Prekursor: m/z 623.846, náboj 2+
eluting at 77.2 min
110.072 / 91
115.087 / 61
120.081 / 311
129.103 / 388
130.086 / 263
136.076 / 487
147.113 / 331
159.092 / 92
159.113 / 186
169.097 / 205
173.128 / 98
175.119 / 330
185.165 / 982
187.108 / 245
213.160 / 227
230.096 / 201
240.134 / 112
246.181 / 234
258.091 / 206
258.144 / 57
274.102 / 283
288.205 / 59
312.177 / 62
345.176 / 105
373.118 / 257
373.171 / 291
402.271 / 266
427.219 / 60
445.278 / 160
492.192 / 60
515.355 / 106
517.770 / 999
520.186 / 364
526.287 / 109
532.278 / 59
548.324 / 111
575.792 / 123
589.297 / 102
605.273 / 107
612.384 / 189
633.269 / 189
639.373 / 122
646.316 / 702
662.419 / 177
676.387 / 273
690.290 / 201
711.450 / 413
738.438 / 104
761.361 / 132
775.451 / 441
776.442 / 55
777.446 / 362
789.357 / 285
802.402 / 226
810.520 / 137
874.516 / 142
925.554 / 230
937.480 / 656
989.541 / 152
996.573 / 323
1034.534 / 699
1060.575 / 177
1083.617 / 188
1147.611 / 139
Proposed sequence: VSADVVQM[+15.9949]LLR
Estimated confidence: confident
Explained intensity: 25%
Cleavages seen: 9 of 10
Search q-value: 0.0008
Neutral mass: 1245.677 Da
Stretches of unproven order: M8-L9
Fragment ions:
175.119: y_1 +R
288.205: y_2 +L
548.324: y_4 +M[+15.9949]L
676.387: y_5 +Q
775.451: y_6 +V
874.516: y_7 +V
989.541: y_8 +D
1060.575: y_9 +A
1147.611: y_10 +S
187.108: b_2 +VS
258.144: b_3 +A
373.171: b_4 +D
612.384: y_5-64
711.450: y_6-64
810.520: y_7-64
1083.617: y_10-64
169.097: b_2-18
240.134: b_3-18
159.113: a_2
345.176: a_4

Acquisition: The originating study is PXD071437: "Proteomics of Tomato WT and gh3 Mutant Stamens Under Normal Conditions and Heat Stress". In terms of species, the sample is from Solanum lycopersicum. Conditions of this sample: strain: Micro-Tom; material: stamens from 10 mm floral buds. Digested with trypsin. The experiment used Q Exactive as its mass spectrometer.